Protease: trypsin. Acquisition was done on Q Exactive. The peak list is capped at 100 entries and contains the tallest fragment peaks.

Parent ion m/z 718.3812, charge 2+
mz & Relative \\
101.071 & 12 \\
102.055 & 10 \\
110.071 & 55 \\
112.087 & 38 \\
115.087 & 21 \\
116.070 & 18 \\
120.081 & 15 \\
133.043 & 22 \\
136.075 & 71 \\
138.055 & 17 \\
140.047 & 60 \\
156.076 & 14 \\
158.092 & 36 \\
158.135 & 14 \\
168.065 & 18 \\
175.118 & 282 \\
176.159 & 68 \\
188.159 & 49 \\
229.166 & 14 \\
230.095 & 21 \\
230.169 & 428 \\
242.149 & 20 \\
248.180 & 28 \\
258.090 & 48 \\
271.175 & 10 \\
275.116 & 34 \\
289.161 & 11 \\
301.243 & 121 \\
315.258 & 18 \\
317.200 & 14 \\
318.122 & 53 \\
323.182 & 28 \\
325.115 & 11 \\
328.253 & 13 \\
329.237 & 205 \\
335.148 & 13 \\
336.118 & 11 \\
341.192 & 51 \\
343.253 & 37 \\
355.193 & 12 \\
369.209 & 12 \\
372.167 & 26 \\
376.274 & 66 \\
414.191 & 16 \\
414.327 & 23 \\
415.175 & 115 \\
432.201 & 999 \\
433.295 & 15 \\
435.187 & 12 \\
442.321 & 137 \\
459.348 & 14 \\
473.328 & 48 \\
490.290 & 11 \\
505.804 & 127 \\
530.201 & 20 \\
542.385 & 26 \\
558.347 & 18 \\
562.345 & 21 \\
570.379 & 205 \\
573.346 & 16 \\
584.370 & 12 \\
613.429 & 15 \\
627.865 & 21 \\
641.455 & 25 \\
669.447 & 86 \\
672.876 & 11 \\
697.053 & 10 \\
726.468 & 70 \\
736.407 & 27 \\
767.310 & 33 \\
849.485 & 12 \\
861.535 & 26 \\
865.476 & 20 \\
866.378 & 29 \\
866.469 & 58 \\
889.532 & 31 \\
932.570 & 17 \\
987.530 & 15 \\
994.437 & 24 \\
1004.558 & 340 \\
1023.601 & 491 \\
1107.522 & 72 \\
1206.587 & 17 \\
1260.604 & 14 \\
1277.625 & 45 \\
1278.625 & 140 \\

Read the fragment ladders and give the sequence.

Since the precursor at m/z 718.3812 has charge 2+, its neutral mass is 1434.748 Da.

y series | from C-terminus | start H2O + H+ (19.018):
y1 175.118: +156.100 = R
y2 335.148: +160.030 = C(+57.02)
y3 432.201: +97.053 = P
y 767.310: +335.109 = a gap (residues unknown)
y 866.378: +99.068 = V
y 994.437: +128.059 = Q
y 1107.522: +113.085 = L/I
MH+ - last y ion: 328.23 = V with the terminal +229.16

b series, N-terminal end first, starting from the mass of a proton (1.007):
b1 329.237: +328.230 = V with the terminal +229.16
b2 442.321: +113.084 = L/I
b3 570.379: +128.058 = Q
b4 669.447: +99.068 = V
b5 726.468: +57.021 = G
b6 889.532: +163.064 = Y
b7 1004.558: +115.026 = D
The gap from the last b ion to the whole peptide (MH+, less water) is 413.19, which corresponds to a gap (residues unknown)

The match is the peptide (tmt)-VLQVGYDPC(cam)R. Its calculated mass is 1434.749 Da. These steps cannot tell L from I.

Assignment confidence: 99%
Ions assigned: [(175.12, "y1"), (335.15, "y2"), (432.20, "y3"), (767.31, "y6"), (866.38, "y7"), (994.44, "y8"), (1107.52, "y9"), (329.24, "b1"), (442.32, "b2"), (570.38, "b3"), (669.45, "b4"), (726.47, "b5"), (889.53, "b6"), (1004.56, "b7"), (158.09, "y1-NH3"), (318.12, "y2-NH3"), (414.19, "y3-H2O"), (415.18, "y3-NH3"), (530.20, "y4-NH3"), (987.53, "b7-NH3"), (301.24, "a1"), (414.33, "a2"), (542.39, "a3"), (641.46, "a4"), (861.54, "a6"), (230.10, "PC(cam)-CO internal"), (242.15, "LQ internal"), (258.09, "PC(cam) internal"), (336.12, "GYD internal"), (435.19, "VGYD internal"), (101.07, "imm(Q)"), (112.09, "imm(R-NH3)"), (133.04, "imm(C(cam))"), (136.08, "imm(Y)"), (230.17, "tag ion")]